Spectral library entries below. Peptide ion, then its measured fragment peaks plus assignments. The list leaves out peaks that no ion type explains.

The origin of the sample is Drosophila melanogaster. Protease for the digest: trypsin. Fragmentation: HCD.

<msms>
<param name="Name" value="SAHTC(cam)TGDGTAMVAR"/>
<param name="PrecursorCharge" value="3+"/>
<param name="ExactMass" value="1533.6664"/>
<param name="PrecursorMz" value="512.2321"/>
<mz_array>476.267 547.305 345.226 246.157 175.120 110.072 887.336 397.184 131.082 104.053 557.218 705.375 296.136 648.350 158.093 133.044 970.367 687.361 229.130 539.206 830.312 112.087</mz_array>
<intensity_array>100 92 73 55 44 34 18 17 16 15 15 15 13 11 11 11 11 10 10 9 8 8</intensity_array>
<assignment>"y4" "y5" "y3" "y2" "y1" "imm(H)" "b9" "b4" "a2" "imm(M)" "b5" "y7" "b3" "y6" "y1-NH3" "imm(C(cam))" "b10-H2O" "y7-H2O" "y2-NH3" "b5-H2O" "b8" "imm(R-NH3)"</assignment>
</msms>
Confidence: high, 99%

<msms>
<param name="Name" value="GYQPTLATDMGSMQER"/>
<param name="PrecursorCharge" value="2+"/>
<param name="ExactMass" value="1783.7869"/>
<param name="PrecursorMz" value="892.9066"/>
<mz_array>101.072 1436.656 1125.469 1054.431 193.098 175.120 838.358 707.315 221.093 136.076 1238.555 953.385 349.151 294.183 773.858 312.192 718.831 650.295 1418.635</mz_array>
<intensity_array>100 94 72 54 52 40 39 32 27 24 23 20 15 14 12 11 11 10 9</intensity_array>
<assignment>"imm(Q)" "y13" "y10" "y9" "a2" "y1" "y7" "y6" "b2" "imm(Y)" "y11" "y8" "b3" "int. PTL-H2O" "y14-H2O++" "int. PTL" "y13++" "y5" "y13-H2O"</assignment>
</msms>
Confidence: high, 99%

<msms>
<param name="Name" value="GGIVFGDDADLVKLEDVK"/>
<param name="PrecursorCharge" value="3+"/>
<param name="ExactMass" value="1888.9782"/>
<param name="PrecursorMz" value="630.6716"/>
<mz_array>228.135 120.082 246.182 147.114 782.402 129.103 708.868 731.435 200.140 219.150 130.087 299.209 830.504 603.337 327.205 1058.613 943.588 1129.658 361.209 228.172 585.326 1416.725 490.253 486.258 288.083 320.125 247.145</mz_array>
<intensity_array>100 63 49 33 31 28 27 19 18 17 15 15 14 12 12 12 12 8 7 7 7 6 6 6 6 6 5</intensity_array>
<assignment>"b3" "imm(F)" "y2" "y1" "y14++" "y1-H2O" "y13++" "y6" "a3" "int. VF-CO" "y1-NH3" "a4" "y7" "y5" "b4" "y9" "y8" "y10" "y3" "y2-H2O" "y5-H2O" "y13" "y4" "int. KLED" "int. GDD" "int. FGD" "int. VF"</assignment>
</msms>
Confidence: high, 99%

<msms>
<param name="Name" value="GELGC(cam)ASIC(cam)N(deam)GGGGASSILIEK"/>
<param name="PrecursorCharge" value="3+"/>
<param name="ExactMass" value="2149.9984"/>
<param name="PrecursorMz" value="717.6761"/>
<mz_array>789.476 129.103 502.326 276.156 1203.632 1031.579 133.043 187.072 147.114 702.442 258.146 917.534 389.241 615.410 682.332 860.513 974.557 159.077 1088.601 130.087 517.210 300.156 657.269</mz_array>
<intensity_array>100 65 64 60 53 53 51 50 46 42 39 38 36 36 35 32 31 29 28 24 20 20 20</intensity_array>
<assignment>"y7" "y1-H2O" "y4" "y2" "y13" "y11" "imm(C(cam))" "b2" "y1" "y6" "y2-H2O" "y9" "y3" "y5" "y14++" "y8" "y10" "a2" "y12" "y1-NH3" "b5" "b3" "b7-H2O"</assignment>
</msms>
Confidence: high, 99%